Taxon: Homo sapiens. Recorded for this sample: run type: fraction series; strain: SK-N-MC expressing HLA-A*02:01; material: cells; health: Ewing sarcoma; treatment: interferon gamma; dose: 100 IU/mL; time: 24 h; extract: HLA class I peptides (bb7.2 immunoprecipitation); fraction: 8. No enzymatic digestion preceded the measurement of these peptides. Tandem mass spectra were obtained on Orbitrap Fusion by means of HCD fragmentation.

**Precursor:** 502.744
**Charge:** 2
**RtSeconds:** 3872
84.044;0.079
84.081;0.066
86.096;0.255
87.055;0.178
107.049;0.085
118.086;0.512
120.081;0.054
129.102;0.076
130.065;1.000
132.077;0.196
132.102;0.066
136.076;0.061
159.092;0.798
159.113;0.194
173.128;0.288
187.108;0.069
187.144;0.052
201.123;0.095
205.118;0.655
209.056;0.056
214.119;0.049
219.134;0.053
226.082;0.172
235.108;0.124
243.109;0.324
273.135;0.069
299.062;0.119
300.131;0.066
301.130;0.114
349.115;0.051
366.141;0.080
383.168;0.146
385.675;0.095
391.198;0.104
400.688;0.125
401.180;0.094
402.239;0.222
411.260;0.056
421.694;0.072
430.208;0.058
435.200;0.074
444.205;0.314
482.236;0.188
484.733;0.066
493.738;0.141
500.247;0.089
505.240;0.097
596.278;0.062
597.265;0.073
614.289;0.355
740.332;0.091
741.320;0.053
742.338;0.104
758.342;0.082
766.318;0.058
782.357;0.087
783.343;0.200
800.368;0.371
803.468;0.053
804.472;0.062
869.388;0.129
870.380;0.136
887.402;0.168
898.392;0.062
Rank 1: NQGTVNWSV
Reliability: very strong, 98%
Modifications: none
Molecular formula: C43H65N13O15
Theoretical neutral mass: 1003.4723 Da
Organism: Homo sapiens
Precursor neutral mass: 1003.473 Da
Residues the ladder does not order: N1-Q2
Peak annotations: 84.044: Imm-Q-NH3, 87.055: a1, 118.086: y1, 159.092: Imm-W, 173.128: int TV-CO, 187.108: y2-H2O, 201.123: int TV, 205.118: y2, 214.119: int VN, 226.082: b2-NH3, 243.109: b2, 273.135: int NW-CO, 300.131: b3, 301.130: int NW, 383.168: b4-H2O, 391.198: y3, 401.180: b4, 482.236: b5-H2O, 493.738: parent-H2O++, 500.247: b5, 505.240: y4, 596.278: b6-H2O, 597.265: b6-NH3, 614.289: b6, 782.357: b7-H2O, 783.343: b7-NH3, 800.368: b7, 869.388: b8-H2O, 870.380: b8-NH3, 887.402: b8